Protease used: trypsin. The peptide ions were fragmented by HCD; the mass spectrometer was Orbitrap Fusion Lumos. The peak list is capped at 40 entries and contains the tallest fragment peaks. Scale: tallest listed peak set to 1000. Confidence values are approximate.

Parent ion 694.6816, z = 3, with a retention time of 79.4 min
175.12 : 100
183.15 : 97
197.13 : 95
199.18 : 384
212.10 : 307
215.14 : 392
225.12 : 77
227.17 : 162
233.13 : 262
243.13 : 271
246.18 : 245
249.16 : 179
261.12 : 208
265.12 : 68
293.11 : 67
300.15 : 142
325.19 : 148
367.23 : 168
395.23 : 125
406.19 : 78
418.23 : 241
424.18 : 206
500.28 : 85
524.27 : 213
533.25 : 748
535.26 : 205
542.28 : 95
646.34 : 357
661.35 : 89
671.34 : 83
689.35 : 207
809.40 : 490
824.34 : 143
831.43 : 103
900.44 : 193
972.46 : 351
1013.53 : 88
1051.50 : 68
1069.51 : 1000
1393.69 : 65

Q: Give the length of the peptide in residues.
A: 18 residues in total.

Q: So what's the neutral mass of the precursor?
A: Mass (neutral) 2081.023 Da, computed as (m/z − 1.00728) × 3.

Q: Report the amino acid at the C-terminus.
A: The residue is lysine (K).

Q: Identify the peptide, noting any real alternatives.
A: ELGLEFPNLPYYIDGDVK
Conf.: 99%

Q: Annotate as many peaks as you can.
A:
mz,ion
246.18,y(2)+
418.23,y(4)+
533.25,y(5)+
646.34,y(6)+
809.40,y(7)+
972.46,y(8)+
1069.51,y(9)+
535.26,y(9)++
1393.69,y(12)+
243.13,b(2)+
300.15,b(3)+
542.28,b(5)+
689.35,b(6)+
900.44,b(8)+
1013.53,b(9)+
1051.50,y(9)-H2O+
225.12,b(2)-H2O+
395.23,b(4)-H2O+
524.27,b(5)-H2O+
671.34,b(6)-H2O+
215.14,a(2)+
661.35,a(6)+
212.10,int. PN
233.13,int. PY-CO
261.12,int. PY
325.19,int. PNL
424.18,int. PYY

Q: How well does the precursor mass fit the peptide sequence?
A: The computed m/z is 694.6859; the error is therefore -6.1 ppm.